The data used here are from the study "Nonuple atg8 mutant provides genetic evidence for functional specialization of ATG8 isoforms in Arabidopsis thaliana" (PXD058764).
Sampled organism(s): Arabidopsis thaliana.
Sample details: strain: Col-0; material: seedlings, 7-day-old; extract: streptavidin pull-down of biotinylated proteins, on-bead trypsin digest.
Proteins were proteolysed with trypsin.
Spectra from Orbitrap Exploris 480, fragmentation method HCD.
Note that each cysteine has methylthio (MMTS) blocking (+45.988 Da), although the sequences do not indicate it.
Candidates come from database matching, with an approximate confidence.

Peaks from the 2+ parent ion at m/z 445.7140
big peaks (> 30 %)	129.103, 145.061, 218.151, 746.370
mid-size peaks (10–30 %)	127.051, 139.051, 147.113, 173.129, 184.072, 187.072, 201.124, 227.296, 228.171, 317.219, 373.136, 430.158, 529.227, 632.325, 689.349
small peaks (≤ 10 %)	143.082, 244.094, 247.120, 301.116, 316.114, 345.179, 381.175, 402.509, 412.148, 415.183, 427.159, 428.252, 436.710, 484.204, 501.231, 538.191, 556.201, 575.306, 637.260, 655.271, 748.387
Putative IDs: {"GSGGGEEVKA": "99%"}
Mods: none
Mass error: -0.8 ppm
Cleavages seen: 6 of 9
Observed mass: 889.413 Da
Explained peaks:
ion	m/z
b2-H2O+	127.05
b2+	145.06
b3-H2O+	184.07
internal GE	187.07
y2-NH3+	201.12
y2+	218.15
internal VK	228.17
internal GGE	244.09
internal GGGE	301.12
internal GEE	316.11
y3+	317.22
y7++	345.18
internal GGEE	373.14
internal GEEV	415.18
b6-H2O+	427.16
y4-H2O+	428.25
p-H2O++	436.71
b7-H2O+	556.20
y5+	575.31
y6+	632.33
b8-H2O+	655.27
y7+	689.35
y8+	746.37